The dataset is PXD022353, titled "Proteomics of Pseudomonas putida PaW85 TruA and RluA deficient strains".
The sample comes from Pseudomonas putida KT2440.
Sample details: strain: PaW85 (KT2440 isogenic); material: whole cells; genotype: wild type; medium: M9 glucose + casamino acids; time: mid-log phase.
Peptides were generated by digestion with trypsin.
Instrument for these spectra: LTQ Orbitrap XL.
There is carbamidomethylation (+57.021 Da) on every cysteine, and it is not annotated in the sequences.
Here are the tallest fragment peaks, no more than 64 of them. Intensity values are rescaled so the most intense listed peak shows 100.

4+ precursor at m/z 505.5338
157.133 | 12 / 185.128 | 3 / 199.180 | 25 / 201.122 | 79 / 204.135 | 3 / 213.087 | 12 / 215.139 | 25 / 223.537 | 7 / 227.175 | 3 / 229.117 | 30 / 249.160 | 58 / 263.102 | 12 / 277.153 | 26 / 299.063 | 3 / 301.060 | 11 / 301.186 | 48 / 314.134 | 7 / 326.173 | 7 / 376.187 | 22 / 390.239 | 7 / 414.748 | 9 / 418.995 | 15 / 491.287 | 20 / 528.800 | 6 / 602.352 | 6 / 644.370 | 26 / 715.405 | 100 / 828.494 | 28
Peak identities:
y2 +GK 204.135
y3 +P 301.186
y6 +NTK 644.370
y7 +A 715.405
y8 +I 828.494
y8 2+ 414.748
y10 2+ +DI 528.800
b2 +YI 277.153
b3 +L 390.239
b4 +T 491.287
a2 249.160
IA-CO internal 157.133
IA internal 185.128
IL-CO internal 199.180
DI-CO internal 201.122
PD internal 213.087
LT internal 215.139
IL internal 227.175
DI internal 229.117
FD internal 263.102
TPD internal 314.134
PDI internal 326.173
DIF internal 376.187
Top hit: YILTPDIFDIIANTKPGK (confidence 99%)
Precursor mass error: -1.4 ppm
Intensity explained: 93%
Bond coverage: 9 of 17
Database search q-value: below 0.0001
Residues whose order the peaks leave open: Y1-I2, P5-F8, D9-I10, N13-K15, G17-K18